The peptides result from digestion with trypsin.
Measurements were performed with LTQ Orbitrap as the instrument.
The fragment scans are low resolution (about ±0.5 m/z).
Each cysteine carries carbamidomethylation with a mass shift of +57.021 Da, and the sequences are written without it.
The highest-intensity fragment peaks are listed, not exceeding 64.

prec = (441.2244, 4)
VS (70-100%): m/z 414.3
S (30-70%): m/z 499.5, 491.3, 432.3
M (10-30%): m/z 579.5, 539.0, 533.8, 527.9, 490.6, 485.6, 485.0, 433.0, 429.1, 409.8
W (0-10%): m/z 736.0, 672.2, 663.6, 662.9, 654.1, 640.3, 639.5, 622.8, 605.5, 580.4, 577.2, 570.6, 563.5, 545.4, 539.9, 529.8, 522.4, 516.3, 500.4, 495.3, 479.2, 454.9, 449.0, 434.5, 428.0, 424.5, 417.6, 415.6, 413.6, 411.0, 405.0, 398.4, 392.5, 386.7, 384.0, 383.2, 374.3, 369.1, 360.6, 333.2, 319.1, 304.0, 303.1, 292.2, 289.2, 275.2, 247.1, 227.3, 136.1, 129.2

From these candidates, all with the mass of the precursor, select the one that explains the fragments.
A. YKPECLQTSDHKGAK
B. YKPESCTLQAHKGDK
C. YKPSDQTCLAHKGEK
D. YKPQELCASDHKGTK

Best fit: B
Match counts for b and y ions: 9 for A, 18 for B, 11 for C and 10 for D.

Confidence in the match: 99%
Assignments: 491.3 = y13+++ | 499.5 = y9++ | 409.8 = y11-H2O+++ | 490.6 = b8++ or y9-H2O++ | 579.5 = y10++ | 429.1 = y4-H2O | 292.2 = b2 | 319.1 = y3